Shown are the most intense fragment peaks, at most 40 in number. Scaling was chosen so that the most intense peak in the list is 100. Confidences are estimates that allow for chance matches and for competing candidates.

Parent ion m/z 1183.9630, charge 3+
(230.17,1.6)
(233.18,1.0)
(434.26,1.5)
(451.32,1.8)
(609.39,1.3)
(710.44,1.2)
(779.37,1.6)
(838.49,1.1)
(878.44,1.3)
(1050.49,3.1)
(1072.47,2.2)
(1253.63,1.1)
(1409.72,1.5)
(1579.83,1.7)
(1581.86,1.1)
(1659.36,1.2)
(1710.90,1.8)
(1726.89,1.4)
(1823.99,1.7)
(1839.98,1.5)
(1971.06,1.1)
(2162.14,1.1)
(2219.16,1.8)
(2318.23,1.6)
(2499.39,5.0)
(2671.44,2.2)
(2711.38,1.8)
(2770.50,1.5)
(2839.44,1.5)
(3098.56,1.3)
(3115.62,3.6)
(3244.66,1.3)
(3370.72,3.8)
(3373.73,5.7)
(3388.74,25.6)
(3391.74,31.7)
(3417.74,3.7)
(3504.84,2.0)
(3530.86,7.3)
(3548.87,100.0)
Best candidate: (tmtpro)-ESEEVGDK(tmtpro)VELFGLGVTYEQTSAK(tmtpro) + a sodium ion in place of a proton (+21.982 Da) (site open)
Match confidence: 40%
Measured neutral mass: 3548.867 Da
Annotation:
434.26,b1
451.32,y1
609.39,y3
710.44,y4
779.37,b4
838.49,y5
878.44,b5
1050.49,b7
1253.63,y8
1409.72,y10
1579.83,y12
1581.86,b9
1710.90,b10
1726.89,y13
1823.99,b11
1839.98,y14
1971.06,b12

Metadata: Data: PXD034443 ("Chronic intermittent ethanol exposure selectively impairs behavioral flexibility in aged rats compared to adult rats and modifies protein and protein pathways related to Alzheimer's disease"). In terms of species, the sample is from Rattus norvegicus. Sample conditions: material: hippocampus; time: aged (70 weeks old at start); tmt mix: ethanol gavage and water gavage rats; fraction: 22. Cleaved with trypsin. Acquisition instrument: Q Exactive HF.